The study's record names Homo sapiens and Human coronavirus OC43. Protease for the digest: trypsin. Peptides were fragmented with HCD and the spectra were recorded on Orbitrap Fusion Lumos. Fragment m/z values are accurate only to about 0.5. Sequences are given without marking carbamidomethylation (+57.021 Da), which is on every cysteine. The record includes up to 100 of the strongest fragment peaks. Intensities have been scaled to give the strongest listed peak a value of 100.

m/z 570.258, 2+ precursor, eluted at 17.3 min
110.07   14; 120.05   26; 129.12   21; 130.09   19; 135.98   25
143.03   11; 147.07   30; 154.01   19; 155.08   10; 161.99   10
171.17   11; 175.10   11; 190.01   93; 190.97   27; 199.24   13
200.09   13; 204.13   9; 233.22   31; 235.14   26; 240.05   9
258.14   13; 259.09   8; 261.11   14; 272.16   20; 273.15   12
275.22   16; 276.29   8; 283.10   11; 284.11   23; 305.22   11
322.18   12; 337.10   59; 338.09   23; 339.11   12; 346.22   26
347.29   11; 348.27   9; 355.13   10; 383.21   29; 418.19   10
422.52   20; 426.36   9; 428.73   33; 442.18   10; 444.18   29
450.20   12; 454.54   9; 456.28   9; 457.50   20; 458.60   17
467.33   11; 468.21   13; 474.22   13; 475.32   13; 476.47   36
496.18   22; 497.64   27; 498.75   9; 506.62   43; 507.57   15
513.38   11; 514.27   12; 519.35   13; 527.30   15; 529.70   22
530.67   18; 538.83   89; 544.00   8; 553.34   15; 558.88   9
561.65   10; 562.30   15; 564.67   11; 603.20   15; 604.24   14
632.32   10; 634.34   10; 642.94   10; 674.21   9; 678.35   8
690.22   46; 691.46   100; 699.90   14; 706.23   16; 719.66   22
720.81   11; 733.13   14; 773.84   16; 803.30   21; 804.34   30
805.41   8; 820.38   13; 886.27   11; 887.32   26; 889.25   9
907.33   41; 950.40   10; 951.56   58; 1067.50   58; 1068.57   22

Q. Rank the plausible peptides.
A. (ac)-M(ox)M(ox)LSEQAQK, 0.99

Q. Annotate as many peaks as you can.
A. 190.01 is b1+, 337.10 is b2+, 690.22 is y6+, 147.07 is y1+, 346.22 is y3+, 803.30 is y7+, 275.22 is y2+, 603.20 is y5+, 474.22 is y4+, 258.14 is y2-NH3+, 450.20 is b3+, 161.99 is a1+, 950.40 is y8+